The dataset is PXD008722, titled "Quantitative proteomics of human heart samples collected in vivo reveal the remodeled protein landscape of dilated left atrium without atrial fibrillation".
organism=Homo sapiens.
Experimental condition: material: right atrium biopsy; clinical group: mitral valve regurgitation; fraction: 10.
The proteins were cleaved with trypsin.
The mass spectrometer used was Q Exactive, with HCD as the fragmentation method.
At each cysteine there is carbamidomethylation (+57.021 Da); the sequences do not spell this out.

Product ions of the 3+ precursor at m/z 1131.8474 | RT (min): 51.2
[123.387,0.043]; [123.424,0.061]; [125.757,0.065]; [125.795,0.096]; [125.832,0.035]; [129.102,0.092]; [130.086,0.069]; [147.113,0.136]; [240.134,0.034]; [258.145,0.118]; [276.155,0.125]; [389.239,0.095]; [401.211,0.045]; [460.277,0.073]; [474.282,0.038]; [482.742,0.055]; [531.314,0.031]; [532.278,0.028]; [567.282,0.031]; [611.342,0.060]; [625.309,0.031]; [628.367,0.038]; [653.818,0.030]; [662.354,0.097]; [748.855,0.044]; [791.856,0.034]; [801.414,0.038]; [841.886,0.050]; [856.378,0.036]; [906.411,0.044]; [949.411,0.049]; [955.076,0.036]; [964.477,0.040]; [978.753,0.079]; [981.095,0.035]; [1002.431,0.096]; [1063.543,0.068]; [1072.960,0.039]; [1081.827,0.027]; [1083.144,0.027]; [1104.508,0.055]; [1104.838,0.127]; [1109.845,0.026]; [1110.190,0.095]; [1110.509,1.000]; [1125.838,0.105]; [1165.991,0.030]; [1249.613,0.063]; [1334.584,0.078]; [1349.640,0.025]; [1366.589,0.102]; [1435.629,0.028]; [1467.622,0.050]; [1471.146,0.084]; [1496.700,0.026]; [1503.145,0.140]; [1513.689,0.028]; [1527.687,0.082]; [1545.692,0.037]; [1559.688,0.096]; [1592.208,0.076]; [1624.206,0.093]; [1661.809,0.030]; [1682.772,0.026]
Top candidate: RAFVHW[Trp->Kynurenin]YVGEGM[Oxidation]EEGEFSEAREDMAALEK, 90%
Modified residues: oxidation to kynurenine on W6 and oxidation on M12
Monoisotopic mass: 3392.5078 Da
Precursor error: +3.7 ppm
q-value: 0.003
Neutral mass: 3392.520 Da
Order taken from the database: R1-V4, G9-E10, M12-E13, G15-E16, S18-E19, A20-D23
Marked peaks: 147.113 = y1 | 276.155 = y2 | 389.239 = y3 | 460.277 = y4 | 531.314 = y5 | 662.354 = y6 | 567.282 = y10 2+ | 1349.640 = y12 | 1496.700 = y13 | 748.855 = y13 2+ | 1682.772 = y15 | 841.886 = y15 2+ | 1072.960 = y19 2+ | 1165.991 = y21 2+ | 474.282 = b4 | 611.342 = b5 | 801.414 = b6 | 401.211 = b6 2+ | 964.477 = b7 | 482.742 = b7 2+ | 1063.543 = b8 | 532.278 = b8 2+ | 1249.613 = b10 | 625.309 = b10 2+ | 653.818 = b11 2+ | 791.856 = b13 2+ | 856.378 = b14 2+ | 949.411 = b16 2+ | 1366.589 = b23 2+ | 1467.622 = b25 2+ | 1503.145 = b26 2+ | 1559.688 = b27 2+ | 1624.206 = b28 2+ | 129.102 = y1-H2O | 130.086 = y1-NH3 | 258.145 = y2-H2O | 1110.509 = prec-CH4SO 3+ | 1125.838 = prec-H2O 3+